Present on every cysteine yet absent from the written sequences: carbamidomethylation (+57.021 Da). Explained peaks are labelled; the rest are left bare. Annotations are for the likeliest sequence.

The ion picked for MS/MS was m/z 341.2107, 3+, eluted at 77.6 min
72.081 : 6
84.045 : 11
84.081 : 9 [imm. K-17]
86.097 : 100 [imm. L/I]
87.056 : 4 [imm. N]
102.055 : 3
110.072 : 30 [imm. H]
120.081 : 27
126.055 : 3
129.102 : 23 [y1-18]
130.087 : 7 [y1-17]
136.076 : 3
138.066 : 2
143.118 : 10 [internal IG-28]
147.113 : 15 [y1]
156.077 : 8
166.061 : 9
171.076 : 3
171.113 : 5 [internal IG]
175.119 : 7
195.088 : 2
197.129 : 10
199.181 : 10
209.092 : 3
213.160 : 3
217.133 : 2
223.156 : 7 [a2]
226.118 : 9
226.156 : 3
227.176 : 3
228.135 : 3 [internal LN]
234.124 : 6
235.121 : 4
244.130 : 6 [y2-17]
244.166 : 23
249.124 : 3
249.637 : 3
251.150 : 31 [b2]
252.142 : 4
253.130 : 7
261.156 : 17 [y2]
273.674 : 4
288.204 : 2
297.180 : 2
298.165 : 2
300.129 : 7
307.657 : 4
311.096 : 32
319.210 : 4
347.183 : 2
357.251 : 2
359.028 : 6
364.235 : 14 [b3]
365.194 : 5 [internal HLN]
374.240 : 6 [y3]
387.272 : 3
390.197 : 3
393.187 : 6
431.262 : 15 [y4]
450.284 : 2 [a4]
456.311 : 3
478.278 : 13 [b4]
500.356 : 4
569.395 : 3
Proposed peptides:
1. IHLNIGLNK, 99%
Modifications: none
Molecular formula: C46H80N14O12
Theoretical neutral mass: 1020.6080 Da
Share of listed intensity explained: 54%
Backbone bonds with an ion: 7 of 8
Neutral mass: 1020.610 Da

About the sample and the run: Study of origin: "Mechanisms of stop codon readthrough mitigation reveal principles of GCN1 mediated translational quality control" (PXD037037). Organisms in this study: Caenorhabditis elegans and Homo sapiens. Protease for the digest: trypsin. Peptides were fragmented with HCD and the spectra were recorded on Q Exactive HF.